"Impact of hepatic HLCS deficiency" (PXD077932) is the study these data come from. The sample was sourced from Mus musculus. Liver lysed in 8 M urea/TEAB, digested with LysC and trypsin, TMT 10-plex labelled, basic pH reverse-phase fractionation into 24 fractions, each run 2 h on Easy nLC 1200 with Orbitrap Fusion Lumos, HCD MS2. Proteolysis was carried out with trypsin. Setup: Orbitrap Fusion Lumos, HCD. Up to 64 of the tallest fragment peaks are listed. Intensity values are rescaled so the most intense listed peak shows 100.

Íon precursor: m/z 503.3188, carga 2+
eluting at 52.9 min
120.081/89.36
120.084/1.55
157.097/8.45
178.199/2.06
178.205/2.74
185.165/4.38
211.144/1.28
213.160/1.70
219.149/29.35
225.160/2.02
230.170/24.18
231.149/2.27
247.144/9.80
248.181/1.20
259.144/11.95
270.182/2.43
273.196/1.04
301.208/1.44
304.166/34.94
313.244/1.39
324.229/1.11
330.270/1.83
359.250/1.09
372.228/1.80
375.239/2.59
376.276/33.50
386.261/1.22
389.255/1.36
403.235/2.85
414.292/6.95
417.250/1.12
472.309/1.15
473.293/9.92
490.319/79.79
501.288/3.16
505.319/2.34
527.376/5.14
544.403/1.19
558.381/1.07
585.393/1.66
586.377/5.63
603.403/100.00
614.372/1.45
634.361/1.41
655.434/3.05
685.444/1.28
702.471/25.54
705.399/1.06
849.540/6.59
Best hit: GVFVLNK(tmt) - 98%
Modifications: a TMT 6/10/11-plex tag on K7
Matched intensity: 88%
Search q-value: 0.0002
Measured neutral mass: 1004.623 Da
Order taken from the database: G1-V2
Annotated peaks:
376.276 y1
490.319 y2
603.403 y3
702.471 y4
849.540 y5
157.097 b2
304.166 b3
403.235 b4
359.250 y1-NH3
472.309 y2-H2O
473.293 y2-NH3
585.393 y3-H2O
586.377 y3-NH3
685.444 y4-NH3
375.239 a4
185.165 VL-CO internal
213.160 VL internal
219.149 VF-CO internal
247.144 VF internal
120.081 Imm-F
230.170 whole tag